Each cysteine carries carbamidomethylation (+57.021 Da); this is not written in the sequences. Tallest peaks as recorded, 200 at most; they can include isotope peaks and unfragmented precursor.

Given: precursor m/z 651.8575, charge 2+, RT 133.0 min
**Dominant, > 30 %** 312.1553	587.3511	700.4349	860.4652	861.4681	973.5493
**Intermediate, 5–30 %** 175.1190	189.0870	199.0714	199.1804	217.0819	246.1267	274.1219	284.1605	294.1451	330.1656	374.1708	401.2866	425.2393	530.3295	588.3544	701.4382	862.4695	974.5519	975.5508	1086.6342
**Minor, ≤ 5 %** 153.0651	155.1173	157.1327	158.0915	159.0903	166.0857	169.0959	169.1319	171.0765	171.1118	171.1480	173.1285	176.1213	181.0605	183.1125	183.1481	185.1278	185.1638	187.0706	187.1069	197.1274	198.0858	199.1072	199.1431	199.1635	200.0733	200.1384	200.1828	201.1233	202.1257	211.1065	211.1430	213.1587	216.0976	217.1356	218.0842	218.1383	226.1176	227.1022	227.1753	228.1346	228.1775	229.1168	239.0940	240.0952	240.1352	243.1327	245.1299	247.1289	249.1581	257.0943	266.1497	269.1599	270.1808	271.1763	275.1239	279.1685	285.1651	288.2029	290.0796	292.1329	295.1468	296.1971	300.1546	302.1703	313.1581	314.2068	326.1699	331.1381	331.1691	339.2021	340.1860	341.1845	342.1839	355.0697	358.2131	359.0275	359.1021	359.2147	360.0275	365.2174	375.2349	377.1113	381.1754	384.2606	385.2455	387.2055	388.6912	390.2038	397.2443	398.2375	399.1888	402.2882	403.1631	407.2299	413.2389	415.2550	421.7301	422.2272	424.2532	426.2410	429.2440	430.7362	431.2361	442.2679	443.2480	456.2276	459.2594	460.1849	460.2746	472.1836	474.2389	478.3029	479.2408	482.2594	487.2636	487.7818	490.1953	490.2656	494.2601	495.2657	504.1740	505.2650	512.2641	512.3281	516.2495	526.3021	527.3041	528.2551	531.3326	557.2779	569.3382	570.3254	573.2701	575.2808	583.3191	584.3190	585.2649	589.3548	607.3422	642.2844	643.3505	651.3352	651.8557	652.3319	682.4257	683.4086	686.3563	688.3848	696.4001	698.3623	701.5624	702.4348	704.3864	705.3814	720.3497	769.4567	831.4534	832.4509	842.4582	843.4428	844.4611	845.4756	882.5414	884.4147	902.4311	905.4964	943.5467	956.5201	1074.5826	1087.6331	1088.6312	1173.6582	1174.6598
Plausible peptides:
1) ESILCLGEIIR: very high
Modified residues: only the fixed ones; Formula: C56H99N15O18S; Cleavages seen: 10 of 10; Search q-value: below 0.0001; Source protein: 1-deoxy-D-xylulose 5-phosphate reductoisomerase (dxr, O66722); Position in protein: 119-129; Protein's organism: Aquifex aeolicus; Measured neutral mass: 1301.700 Da; Residues whose order the peaks leave open: none
Fragment ions: y1-17 158.0915, internal LG 171.1118, internal SI-28 173.1285, y1 175.1190, y1+i 176.1213, internal SI-18 183.1125, internal GE 187.0706, a2 189.0870, b2-18 199.0714, internal IL-28 199.1804, internal IL-28+i 200.1828, internal SI 201.1233, internal SI+i 202.1257, b2 217.0819, b2+i 218.0842, internal IL 227.1753, internal IL+i 228.1775, internal EI 243.1327, internal LC-28 246.1267, internal LC-28+i 247.1289, y2-17 271.1763, internal LC 274.1219, internal LC+i 275.1239, y2 288.2029, internal SIL-18 296.1971, internal LGE 300.1546, a3 302.1703, b3-18 312.1553, b3-18+i 313.1581, internal SIL 314.2068, b3 330.1656, b3+i 331.1691, y3-17 384.2606, internal ILC 387.2055, y3 401.2866, y3+i 402.2882, internal LGEI 413.2389, a4 415.2550, y7-18^2 421.7301, b4-18 425.2393, b4-18+i 426.2410, y7^2 430.7362, y7^2+i 431.2361, b4 443.2480, internal CLGE 460.1849, internal SILC 474.2389, y4 530.3295, y4+i 531.3326, y5-18 569.3382, y5-17 570.3254, b5-18 585.2649, y5 587.3511, y5+i 588.3544, y5+2i 589.3548, prec-17^2 643.3505, prec^2 651.8557, y6-18 682.4257, y6-17 683.4086, y6 700.4349, y6+i 701.4382, y7-18 842.4582, y7-17 843.4428, y7 860.4652, y7+i 861.4681, y7+2i 862.4695, b8-18 884.4147, b8 902.4311, y8-17 956.5201, y8 973.5493, y8+i 974.5519, y8+2i 975.5508, y9 1086.6342, y9+i 1087.6331, y9+2i 1088.6312, y10 1173.6582, y10+i 1174.6598
Likely interfering peptide: MILVFLGPPGAGK (2+, m/z 650.38): b2 245.1299, b3 358.2131, y5 429.2440, y6 526.3021, y7 583.3191, y8 696.4001

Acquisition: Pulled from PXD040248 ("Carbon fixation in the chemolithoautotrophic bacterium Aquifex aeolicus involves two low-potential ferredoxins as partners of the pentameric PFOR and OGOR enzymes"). The sample comes from Aquifex aeolicus. Sample details: strain: VF5; material: cells; medium: SME mineral medium with thiosulfate under H2/CO2; time: late exponential phase; extract: total protein extract (5% SDS), S-Trap digestion. Digest: trypsin. Instrument and fragmentation method: Q Exactive, HCD.